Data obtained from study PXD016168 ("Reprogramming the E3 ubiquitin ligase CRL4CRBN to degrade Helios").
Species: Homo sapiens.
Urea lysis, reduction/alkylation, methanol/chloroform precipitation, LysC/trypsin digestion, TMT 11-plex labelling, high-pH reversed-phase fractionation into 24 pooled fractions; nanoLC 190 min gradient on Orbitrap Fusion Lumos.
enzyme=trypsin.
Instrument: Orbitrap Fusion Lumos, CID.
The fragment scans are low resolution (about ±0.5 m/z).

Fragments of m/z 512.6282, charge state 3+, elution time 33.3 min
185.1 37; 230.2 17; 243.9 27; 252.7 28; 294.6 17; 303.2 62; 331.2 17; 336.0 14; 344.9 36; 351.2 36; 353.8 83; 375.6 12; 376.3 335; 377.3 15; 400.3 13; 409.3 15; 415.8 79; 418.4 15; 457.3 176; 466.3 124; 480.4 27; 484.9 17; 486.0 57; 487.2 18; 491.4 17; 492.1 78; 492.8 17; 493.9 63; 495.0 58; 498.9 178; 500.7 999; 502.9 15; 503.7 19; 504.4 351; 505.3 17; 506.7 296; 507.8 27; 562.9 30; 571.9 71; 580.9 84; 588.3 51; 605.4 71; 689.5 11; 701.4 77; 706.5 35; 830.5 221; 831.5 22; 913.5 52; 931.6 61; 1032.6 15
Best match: (+229.16)-TQELETTQK(+229.16) - 0.99
Modifications: a TMT 6/10/11-plex tag on the N-terminus and a TMT 6/10/11-plex tag on K9 | Molecular formula: C60[13C]8H116N14[15N]2O23 | Calculated mass: 1534.8608 Da | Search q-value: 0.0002 | Source protein: Kinesin-like protein KIF11 (KIF11, P52732) | Measured neutral mass: 1534.863 Da | Stretches of unproven order: Q2-E3
Peak annotations:
185.1 37 [?]; 230.2 17 [?]; 243.9 27 [?]; 252.7 28 [y(2)²⁺]; 294.6 17 [?]; 303.2 62 [?]; 331.2 17 [b(1)]; 336.0 14 [?]; 344.9 36 [y(4)-H2O²⁺]; 351.2 36 [b(4)²⁺]; 353.8 83 [y(4)²⁺]; 375.6 12 [?]; 376.3 335 [y(1)]; 377.3 15 [y(1) isotope]; 400.3 13 [?]; 409.3 15 [?]; 415.8 79 [b(5)²⁺]; 418.4 15 [?]; 457.3 176 [b(6)-H2O²⁺]; 466.3 124 [?]; 480.4 27 [?]; 484.9 17 [?]; 486.0 57 [?]; 487.2 18 [?]; 491.4 17 [?]; 492.1 78 [?]; 492.8 17 [?]; 493.9 63 [?]; 495.0 58 [?]; 498.9 178 [?]; 500.7 999 [?]; 502.9 15 [?]; 503.7 19 [?]; 504.4 351 [y(2)]; 505.3 17 [y(2) isotope]; 506.7 296 [p-H2O³⁺]; 507.8 27 [?]; 562.9 30 [?]; 571.9 71 [b(8)-H2O²⁺]; 580.9 84 [b(8)²⁺]; 588.3 51 [b(3)]; 605.4 71 [y(3)]; 689.5 11 [?]; 701.4 77 [b(4)]; 706.5 35 [y(4)]; 830.5 221 [b(5)]; 831.5 22 [b(5) isotope]; 913.5 52 [b(6)-H2O]; 931.6 61 [b(6)]; 1032.6 15 [b(7)]